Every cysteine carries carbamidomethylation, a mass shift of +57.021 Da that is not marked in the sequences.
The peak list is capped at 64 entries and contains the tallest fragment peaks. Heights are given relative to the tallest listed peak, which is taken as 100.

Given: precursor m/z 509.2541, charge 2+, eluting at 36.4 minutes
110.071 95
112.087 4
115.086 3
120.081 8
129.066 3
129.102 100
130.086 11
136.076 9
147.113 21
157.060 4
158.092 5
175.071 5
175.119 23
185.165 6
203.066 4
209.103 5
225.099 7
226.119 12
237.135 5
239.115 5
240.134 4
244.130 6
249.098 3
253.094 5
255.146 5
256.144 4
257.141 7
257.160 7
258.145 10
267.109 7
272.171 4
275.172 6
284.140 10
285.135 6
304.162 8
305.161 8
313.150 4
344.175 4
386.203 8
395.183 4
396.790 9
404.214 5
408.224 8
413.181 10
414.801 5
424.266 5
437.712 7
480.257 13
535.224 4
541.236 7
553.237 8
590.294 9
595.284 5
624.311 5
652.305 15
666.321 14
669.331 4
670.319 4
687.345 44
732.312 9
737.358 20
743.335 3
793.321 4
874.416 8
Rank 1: SDKPWEQK 99%
Calculated monoisotopic mass: 1016.4927 Da
Cleavages seen: 6 of 7
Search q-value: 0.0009
Neutral mass: 1016.494 Da
Fragment ions:
- 129.102: y1-H2O
- 130.086: y1-NH3
- 147.113: y1
- 175.071: a2
- 203.066: b2
- 257.160: y2-H2O
- 258.145: y2-NH3
- 275.172: y2
- 313.150: b3-H2O
- 344.175: y5++
- 386.203: y3-H2O
- 404.214: y3
- 408.224: y6++
- 413.181: internal PWE
- 590.294: y4
- 669.331: y5-H2O
- 670.319: y5-NH3
- 687.345: y5
- 743.335: b6
Further peaks fit a co-eluting peptide: HEQSAVHAADAYAR/3 at m/z 509.24, with y1 175.119, b2 267.109, y4 480.257, b5 553.237, y5 595.284, b6 652.305, y6 666.321, y7 737.358, y8 874.416

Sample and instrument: enzyme=trypsin. Instrument: Orbitrap Exploris 480 (fragmentation by HCD).